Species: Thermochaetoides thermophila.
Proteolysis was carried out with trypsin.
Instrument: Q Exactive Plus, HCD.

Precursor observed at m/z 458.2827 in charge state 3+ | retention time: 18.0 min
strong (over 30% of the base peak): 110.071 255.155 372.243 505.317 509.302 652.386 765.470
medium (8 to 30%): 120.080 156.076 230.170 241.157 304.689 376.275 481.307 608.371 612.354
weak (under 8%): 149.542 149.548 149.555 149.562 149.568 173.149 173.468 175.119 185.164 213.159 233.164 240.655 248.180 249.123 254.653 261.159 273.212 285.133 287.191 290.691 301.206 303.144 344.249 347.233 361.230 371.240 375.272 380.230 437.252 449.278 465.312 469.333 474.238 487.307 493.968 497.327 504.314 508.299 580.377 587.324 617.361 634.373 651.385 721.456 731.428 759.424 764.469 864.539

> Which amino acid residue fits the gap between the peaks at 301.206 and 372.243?
Peak-to-peak difference 71.037; matches alanine (A), residue mass 71.037.

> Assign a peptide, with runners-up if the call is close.
[+229.1629]-AAHVLFEK[+229.1629], probability 0.99

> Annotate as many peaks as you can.
509.30 (b3) | 652.39 (y3) | 255.16 (b3 2+) | 372.24 (b2) | 505.32 (y2) | 765.47 (y4) | 110.07 (imm H) | 376.28 (y1) | 304.69 (b4 2+) | 230.17 (tag ion) | 481.31 (a3) | 608.37 (b4) | 120.08 (imm F) | 301.21 (b1) | 344.25 (a2) | 361.23 (b5 2+) | 487.31 (y2-H2O) | 233.16 (internal LF-CO) | 185.16 (internal VL-CO) | 580.38 (a4) | 864.54 (y5) | 721.46 (b5) | 213.16 (internal VL) | 273.21 (a1) | 261.16 (internal LF) | 634.37 (y3-H2O)

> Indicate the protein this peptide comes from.
Putative kinesin family protein (CTHT_0004430, G0RZW3, Chaetomium thermophilum), residues 175 to 182.

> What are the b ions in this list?
b1, b2, b3, b4 and b5.

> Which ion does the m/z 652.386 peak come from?
The peak at m/z 652.386 belongs to y3, i.e. the last 3 residues (FEK), charge 1+.